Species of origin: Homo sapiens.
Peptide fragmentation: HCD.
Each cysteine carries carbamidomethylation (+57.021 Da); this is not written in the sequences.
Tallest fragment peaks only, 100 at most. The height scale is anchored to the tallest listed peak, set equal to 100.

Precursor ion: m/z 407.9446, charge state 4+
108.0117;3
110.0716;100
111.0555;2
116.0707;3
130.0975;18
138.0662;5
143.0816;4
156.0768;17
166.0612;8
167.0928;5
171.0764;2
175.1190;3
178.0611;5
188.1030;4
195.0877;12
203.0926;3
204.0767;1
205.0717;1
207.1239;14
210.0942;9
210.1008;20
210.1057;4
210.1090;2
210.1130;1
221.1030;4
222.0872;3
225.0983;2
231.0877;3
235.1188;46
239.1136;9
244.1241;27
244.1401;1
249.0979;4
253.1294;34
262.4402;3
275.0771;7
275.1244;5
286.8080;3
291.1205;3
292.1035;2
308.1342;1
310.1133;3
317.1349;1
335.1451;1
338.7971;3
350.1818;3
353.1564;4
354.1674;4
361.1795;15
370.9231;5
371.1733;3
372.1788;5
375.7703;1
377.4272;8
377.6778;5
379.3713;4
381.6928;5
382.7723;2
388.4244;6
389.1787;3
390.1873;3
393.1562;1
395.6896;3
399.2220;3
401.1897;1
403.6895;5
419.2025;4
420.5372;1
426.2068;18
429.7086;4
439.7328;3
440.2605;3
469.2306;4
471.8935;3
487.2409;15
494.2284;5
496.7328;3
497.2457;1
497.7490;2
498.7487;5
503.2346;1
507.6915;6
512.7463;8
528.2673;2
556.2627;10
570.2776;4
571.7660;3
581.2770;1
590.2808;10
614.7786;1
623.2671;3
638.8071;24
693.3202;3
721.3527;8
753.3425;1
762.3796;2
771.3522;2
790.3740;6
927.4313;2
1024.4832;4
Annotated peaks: 156.0768 (y1), 253.1294 (y2), 390.1873 (y3), 487.2409 (y4), 244.1241 (y4²⁺), 721.3527 (y6), 361.1795 (y6²⁺), 429.7086 (y7²⁺), 286.8080 (y7³⁺), 590.2808 (y10²⁺), 638.8071 (y11²⁺), 426.2068 (y11³⁺), 471.8935 (y12³⁺), 353.1564 (b3), 771.3522 (b7), 503.2346 (b9²⁺), 571.7660 (b10²⁺), 138.0662 (y1-H2O), 235.1188 (y2-H2O), 372.1788 (y3-H2O), 469.2306 (y4-H2O), 581.2770 (y10-H2O²⁺), 335.1451 (b3-H2O), 753.3425 (b7-H2O), 494.2284 (b9-H2O²⁺), 188.1030 (a2), 403.6895 (precursor-NH3⁴⁺), 221.1030 (int. TH-H2O), 225.0983 (int. SH), 239.1136 (int. TH), 275.1244 (int. HH), 419.2025 (int. HPPS), 556.2627 (int. PPSHH), 693.3202 (int. PSHHPH), 110.0716 (imm H)
Best candidate: NTHPPSHHPHPHPH, probability 99%
Chemical formula: C72H97N27O18
Calculated mass: 1627.7505 Da
Bonds covered: 10 of 13
From protein: E3 SUMO-protein ligase CBX4 (CBX4, O00257)
Protein's organism: Homo sapiens
Stretches of unproven order: N1-T2, P5-H7